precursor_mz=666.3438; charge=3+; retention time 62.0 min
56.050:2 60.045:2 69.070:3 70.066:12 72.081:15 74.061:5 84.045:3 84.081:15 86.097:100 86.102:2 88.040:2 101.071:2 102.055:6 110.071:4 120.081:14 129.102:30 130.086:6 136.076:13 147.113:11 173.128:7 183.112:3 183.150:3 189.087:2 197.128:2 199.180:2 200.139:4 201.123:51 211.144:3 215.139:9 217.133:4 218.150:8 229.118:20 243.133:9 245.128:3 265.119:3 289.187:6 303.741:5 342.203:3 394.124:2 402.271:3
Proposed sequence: DLIEYDDFDKVEILAAK (prob. 90%)
Modified residues: none
Molecular formula: C91H141N19O31
Calculated monoisotopic mass: 1996.0041 Da
Mass error: +2.7 ppm
Intensity explained: 84%
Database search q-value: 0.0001
Fragment annotation:
56.050 2 n/a
60.045 2 n/a
69.070 3 n/a
70.066 12 n/a
72.081 15 imm(V)
74.061 5 y1²⁺
84.045 3 imm(E-H2O)
84.081 15 imm(K-NH3)
86.097 100 imm(L/I)
86.102 2 n/a
88.040 2 a1
101.071 2 n/a
102.055 6 imm(E)
110.071 4 n/a
120.081 14 imm(F)
129.102 30 y1-H2O
130.086 6 y1-NH3
136.076 13 imm(Y)
147.113 11 y1
173.128 7 n/a
183.112 3 n/a
183.150 3 n/a
189.087 2 n/a
197.128 2 n/a
199.180 2 n/a
200.139 4 y2-H2O
201.123 51 a2
211.144 3 n/a
215.139 9 internal IE-CO
217.133 4 n/a
218.150 8 y2
229.118 20 b2
243.133 9 internal IE
245.128 3 n/a
265.119 3 n/a
289.187 6 y3
303.741 5 n/a
342.203 3 b3
394.124 2 internal YDD
402.271 3 y4

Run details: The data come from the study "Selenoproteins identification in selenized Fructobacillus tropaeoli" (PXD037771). Species: Fructobacillus tropaeoli. Experimental condition: strain: CRL 2034; material: cell-free extract; medium: MRSf; time: 24 h growth; extract: size-exclusion chromatography selenium peak fraction, trypsin digest. Digestion protease: trypsin. MS instrument: Q Exactive HF | fragmentation: HCD.